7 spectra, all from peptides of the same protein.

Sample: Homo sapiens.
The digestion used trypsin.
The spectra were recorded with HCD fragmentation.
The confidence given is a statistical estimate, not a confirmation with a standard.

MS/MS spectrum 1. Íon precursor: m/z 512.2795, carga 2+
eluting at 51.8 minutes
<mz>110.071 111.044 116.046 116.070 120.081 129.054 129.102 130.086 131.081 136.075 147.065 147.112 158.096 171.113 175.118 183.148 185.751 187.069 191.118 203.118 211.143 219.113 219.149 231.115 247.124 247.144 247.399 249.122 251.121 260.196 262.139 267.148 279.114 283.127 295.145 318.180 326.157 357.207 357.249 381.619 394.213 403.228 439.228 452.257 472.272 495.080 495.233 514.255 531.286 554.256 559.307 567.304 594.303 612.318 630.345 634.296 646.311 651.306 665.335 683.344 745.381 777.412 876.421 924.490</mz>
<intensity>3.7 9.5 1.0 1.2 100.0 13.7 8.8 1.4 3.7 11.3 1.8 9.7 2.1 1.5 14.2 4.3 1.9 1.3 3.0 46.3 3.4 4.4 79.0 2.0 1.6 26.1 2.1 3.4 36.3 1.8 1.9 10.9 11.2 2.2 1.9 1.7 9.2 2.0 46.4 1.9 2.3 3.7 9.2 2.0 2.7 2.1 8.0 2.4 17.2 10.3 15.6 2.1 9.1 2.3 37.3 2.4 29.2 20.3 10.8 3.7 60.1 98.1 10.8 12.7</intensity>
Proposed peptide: VFFASDPIK
Chance of being right: 0.99
Labelled peaks: y1 147.112 | y2 260.196 | y3 357.249 | y4 472.272 | y5 559.307 | y6 630.345 | y7 777.412 | b2 247.144 | b3 394.213 | y1-H2O 129.102 | y1-NH3 130.086 | a2 219.149 | internal PI-CO 183.148 | internal FA-CO 191.118 | internal PI 211.143 | internal FA 219.113 | internal FF-CO 267.148 | internal FF 295.145 | immonium F 120.081

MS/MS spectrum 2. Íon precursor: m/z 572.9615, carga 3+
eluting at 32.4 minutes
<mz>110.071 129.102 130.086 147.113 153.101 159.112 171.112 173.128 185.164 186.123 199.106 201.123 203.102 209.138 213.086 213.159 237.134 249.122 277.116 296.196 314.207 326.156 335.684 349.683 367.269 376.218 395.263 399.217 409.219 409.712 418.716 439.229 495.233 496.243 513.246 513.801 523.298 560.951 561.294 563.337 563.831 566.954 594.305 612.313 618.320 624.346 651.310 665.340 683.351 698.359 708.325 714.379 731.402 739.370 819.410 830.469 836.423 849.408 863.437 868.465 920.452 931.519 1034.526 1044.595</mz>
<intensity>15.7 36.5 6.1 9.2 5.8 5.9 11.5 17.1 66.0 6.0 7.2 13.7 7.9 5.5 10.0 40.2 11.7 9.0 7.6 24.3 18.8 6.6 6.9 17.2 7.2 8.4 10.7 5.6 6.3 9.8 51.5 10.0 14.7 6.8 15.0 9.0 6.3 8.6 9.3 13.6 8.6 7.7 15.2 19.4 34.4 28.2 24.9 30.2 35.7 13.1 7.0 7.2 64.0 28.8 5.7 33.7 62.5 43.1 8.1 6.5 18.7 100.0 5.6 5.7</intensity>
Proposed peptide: EFVHVAPTPDTYRGK
Chance of being right: 0.99
Labelled peaks: y1 147.113 | y4 523.298 | y5 624.346 | y6 739.370 | y7 836.423 | y7++ 418.716 | y9 1034.526 | b2 277.116 | b4 513.246 | b5 612.313 | b6 683.351 | y1-H2O 129.102 | y1-NH3 130.086 | y2-H2O 186.123 | y7-H2O++ 409.712 | y8-NH3 920.452 | b4-H2O 495.233 | b5-H2O 594.305 | b6-H2O 665.340 | b8-H2O 863.437 | a2 249.122 | prec-H2O+++ 566.954 | immonium H 110.071

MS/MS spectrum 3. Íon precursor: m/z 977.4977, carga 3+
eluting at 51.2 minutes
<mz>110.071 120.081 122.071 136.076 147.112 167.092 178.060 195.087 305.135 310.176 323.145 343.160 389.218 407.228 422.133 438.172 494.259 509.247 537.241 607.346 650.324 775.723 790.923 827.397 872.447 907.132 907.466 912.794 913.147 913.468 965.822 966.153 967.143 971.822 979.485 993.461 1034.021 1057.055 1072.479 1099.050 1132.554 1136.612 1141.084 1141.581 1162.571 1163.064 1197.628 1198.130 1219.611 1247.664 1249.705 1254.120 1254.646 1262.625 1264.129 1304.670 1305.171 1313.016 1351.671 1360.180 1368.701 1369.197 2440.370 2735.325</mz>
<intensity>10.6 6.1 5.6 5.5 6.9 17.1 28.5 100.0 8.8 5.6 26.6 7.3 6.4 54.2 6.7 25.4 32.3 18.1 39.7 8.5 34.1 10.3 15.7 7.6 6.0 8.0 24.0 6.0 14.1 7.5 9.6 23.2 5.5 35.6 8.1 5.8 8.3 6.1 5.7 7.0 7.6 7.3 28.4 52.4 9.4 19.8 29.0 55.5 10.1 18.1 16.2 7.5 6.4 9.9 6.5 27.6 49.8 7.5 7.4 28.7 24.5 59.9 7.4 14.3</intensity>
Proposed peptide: GHQDVITLDHAYHGHLSSLIEISPYK
Chance of being right: 0.99
Labelled peaks: y1 147.112 | y2 310.176 | y3 407.228 | y4 494.259 | y5 607.346 | y10 1136.612 | y11 1249.705 | y14++ 790.923 | y15++ 872.447 | y18++ 1034.021 | y20++ 1141.084 | y21++ 1197.628 | y23++ 1304.670 | y24++ 1368.701 | b2 195.087 | b3 323.145 | b4 438.172 | b5 537.241 | b6 650.324 | b9 979.485 | b21++ 1162.571 | b23++ 1262.625 | y3-H2O 389.218 | y20-NH3++ 1132.554 | y24-NH3++ 1360.180 | b3-H2O 305.135 | b23-NH3++ 1254.120 | a2 167.092 | a5 509.247 | prec-NH3+++ 971.822 | internal QDV 343.160 | immonium H 110.071 | immonium Y 136.076 | y20++ M+1 1141.581 | b21++ M+1 1163.064 | y21++ M+1 1198.130 | y23++ M+1 1305.171 | y24++ M+1 1369.197

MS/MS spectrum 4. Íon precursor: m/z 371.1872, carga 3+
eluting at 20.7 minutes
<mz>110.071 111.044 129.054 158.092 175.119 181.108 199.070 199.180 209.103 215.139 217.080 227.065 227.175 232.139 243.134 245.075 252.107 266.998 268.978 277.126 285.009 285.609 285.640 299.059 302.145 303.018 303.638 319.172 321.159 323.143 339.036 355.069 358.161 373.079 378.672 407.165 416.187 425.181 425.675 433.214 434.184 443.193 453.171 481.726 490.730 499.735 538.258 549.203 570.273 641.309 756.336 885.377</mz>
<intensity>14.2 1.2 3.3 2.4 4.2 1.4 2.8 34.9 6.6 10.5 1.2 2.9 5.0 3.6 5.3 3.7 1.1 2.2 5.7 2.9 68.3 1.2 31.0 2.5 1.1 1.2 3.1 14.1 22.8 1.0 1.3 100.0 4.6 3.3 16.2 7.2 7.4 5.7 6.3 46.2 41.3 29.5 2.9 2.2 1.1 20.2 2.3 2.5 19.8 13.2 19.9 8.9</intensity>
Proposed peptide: IIEDAHNSGR
Chance of being right: 0.99
Labelled peaks: y1 175.119 | y2 232.139 | y3 319.172 | y4 433.214 | y5 570.273 | y5++ 285.640 | y6 641.309 | y6++ 321.159 | y7 756.336 | y7++ 378.672 | y8 885.377 | y8++ 443.193 | y9++ 499.735 | b2 227.175 | y1-NH3 158.092 | y3-NH3 302.145 | y4-NH3 416.187 | y5-NH3++ 277.126 | y8-H2O++ 434.184 | y9-H2O++ 490.730 | a2 199.180 | internal AH-CO 181.108 | internal AH 209.103 | internal IE-CO 215.139 | internal ED-CO 217.080 | internal ED-H2O 227.065 | internal IE 243.134 | internal ED 245.075 | internal HN 252.107 | internal AHN 323.143 | internal IED 358.161 | internal EDAH 453.171 | immonium H 110.071

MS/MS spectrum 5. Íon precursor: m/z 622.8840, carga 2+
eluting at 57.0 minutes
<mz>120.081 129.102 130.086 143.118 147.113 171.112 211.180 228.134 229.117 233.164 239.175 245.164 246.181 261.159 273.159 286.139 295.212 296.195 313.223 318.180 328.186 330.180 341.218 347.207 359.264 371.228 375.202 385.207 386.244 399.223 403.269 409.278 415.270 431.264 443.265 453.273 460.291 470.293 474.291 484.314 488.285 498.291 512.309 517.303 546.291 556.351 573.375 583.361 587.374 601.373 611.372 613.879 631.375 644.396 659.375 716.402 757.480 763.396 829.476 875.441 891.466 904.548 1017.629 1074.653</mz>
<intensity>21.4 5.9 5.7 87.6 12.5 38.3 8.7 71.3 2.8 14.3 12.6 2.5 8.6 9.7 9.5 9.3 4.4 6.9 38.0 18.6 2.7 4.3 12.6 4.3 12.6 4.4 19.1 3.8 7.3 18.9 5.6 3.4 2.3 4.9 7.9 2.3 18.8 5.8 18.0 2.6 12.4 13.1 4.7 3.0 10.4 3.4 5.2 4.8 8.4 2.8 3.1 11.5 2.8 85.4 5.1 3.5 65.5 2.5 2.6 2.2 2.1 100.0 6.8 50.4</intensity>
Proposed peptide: GIGLFIGIDLVK
Chance of being right: 0.99
Labelled peaks: y1 147.113 | y2 246.181 | y3 359.264 | y4 474.291 | y5 587.374 | y6 644.396 | y7 757.480 | y8 904.548 | y9 1017.629 | y10 1074.653 | b2 171.112 | b3 228.134 | b4 341.218 | b5 488.285 | b6 601.373 | y1-H2O 129.102 | y1-NH3 130.086 | b6-H2O 583.361 | a2 143.118 | a4 313.223 | a5 460.291 | a6 573.375 | prec-H2O++ 613.879 | internal ID 229.117 | internal LF-CO 233.164 | internal LF 261.159 | internal GID 286.139 | internal GLF 318.180 | internal DLV 328.186 | internal IGID 399.223 | internal IGLF 431.264 | immonium F 120.081

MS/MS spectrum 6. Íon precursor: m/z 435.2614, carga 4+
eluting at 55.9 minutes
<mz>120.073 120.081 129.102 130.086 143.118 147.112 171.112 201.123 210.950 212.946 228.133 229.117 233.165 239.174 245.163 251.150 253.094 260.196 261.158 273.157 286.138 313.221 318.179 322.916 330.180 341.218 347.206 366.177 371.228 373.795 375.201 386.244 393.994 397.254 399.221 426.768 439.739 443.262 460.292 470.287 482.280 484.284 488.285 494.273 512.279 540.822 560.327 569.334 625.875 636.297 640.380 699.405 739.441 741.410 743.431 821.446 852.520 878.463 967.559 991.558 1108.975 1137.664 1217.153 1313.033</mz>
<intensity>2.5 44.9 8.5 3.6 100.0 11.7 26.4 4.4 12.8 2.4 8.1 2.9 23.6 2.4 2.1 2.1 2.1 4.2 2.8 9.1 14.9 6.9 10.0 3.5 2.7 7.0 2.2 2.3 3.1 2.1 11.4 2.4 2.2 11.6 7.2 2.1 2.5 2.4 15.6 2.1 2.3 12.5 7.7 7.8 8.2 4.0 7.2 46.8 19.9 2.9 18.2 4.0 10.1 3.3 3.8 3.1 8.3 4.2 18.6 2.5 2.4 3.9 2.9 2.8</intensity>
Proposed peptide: GIGLFIGIDLVKDHLK
Chance of being right: 0.99
Labelled peaks: y1 147.112 | y2 260.196 | y3 397.254 | y4 512.279 | y5 640.380 | y6 739.441 | y7 852.520 | y7++ 426.768 | y8 967.559 | y8++ 484.284 | y9++ 540.822 | y10 1137.664 | y10++ 569.334 | y11++ 625.875 | y12++ 699.405 | b2 171.112 | b3 228.133 | b4 341.218 | b5 488.285 | y1-H2O 129.102 | y1-NH3 130.086 | y4-H2O 494.273 | y10-H2O++ 560.327 | a2 143.118 | a4 313.221 | a5 460.292 | internal ID-CO 201.123 | internal ID 229.117 | internal LF-CO 233.165 | internal HL 251.150 | internal DH 253.094 | internal LF 261.158 | internal GID 286.138 | internal GLF 318.179 | internal DHL 366.177 | internal IGID 399.221 | immonium F 120.081

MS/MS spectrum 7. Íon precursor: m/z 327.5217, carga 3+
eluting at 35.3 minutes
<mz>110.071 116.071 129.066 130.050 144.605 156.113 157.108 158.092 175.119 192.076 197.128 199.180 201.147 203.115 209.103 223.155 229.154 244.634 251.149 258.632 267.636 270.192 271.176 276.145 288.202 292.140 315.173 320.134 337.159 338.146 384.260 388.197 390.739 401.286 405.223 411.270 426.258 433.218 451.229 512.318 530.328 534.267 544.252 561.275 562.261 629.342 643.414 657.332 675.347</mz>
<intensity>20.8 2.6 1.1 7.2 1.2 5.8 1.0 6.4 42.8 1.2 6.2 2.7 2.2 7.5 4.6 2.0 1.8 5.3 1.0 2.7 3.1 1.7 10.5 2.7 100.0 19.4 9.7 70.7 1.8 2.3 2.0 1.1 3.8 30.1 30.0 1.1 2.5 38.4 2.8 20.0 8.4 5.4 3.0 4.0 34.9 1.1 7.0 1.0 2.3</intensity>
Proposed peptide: EAHIELLR
Chance of being right: 0.99
Labelled peaks: y1 175.119 | y2 288.202 | y2++ 144.605 | y3 401.286 | y3++ 201.147 | y4 530.328 | y5 643.414 | y6++ 390.739 | y7++ 426.258 | b3 338.146 | b4 451.229 | y1-H2O 157.108 | y1-NH3 158.092 | y2-H2O 270.192 | y2-NH3 271.176 | y3-NH3 384.260 | y4-H2O 512.318 | b3-H2O 320.134 | b4-H2O 433.218 | b5-H2O 562.261 | b6-H2O 675.347 | internal AH 209.103 | internal HI-CO 223.155 | internal HI 251.149 | immonium H 110.071

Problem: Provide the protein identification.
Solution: Ethanolamine-phosphate phospho-lyase (ETNPPL, Q8TBG4).

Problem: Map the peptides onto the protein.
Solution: VFFASDPIK (24-32), GHQDVITLDHAYHGHLSSLIEISPYK (128-153), EFVHVAPTPDTYRGK (163-177), IIEDAHNSGR (196-205), GIGLFIGIDLVK (362-373), GIGLFIGIDLVKDHLK (362-377), EAHIELLR (461-468).

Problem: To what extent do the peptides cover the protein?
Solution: Sequence coverage is 17% (84 of 499 residues).